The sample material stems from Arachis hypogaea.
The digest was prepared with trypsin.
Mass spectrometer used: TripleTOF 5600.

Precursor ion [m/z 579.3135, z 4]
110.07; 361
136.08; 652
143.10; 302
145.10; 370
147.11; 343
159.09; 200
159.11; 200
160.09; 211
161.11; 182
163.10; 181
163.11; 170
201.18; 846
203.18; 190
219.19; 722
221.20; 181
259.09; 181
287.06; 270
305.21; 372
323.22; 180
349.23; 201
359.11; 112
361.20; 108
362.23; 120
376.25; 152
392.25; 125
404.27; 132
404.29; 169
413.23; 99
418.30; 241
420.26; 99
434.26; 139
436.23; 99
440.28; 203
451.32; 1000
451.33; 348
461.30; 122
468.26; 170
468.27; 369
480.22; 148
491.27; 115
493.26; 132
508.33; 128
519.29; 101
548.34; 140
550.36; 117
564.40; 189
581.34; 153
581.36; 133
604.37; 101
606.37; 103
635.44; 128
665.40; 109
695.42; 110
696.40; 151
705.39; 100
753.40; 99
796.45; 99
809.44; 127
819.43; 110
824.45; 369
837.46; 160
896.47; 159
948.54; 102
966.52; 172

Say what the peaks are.
451.32	y1
564.40	y2
635.44	y3
468.27	b1
581.36	b2
695.42	b3
824.45	b4
966.52	b6
440.28	a1
796.45	a4
136.08	imm Y
305.21	whole tag

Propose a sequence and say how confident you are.
[iTRAQ8plex]-YLNEAALGDANQDAIK[iTRAQ8plex] - 99%

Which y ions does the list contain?
y1, y2 and y3.

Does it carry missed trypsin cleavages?
No.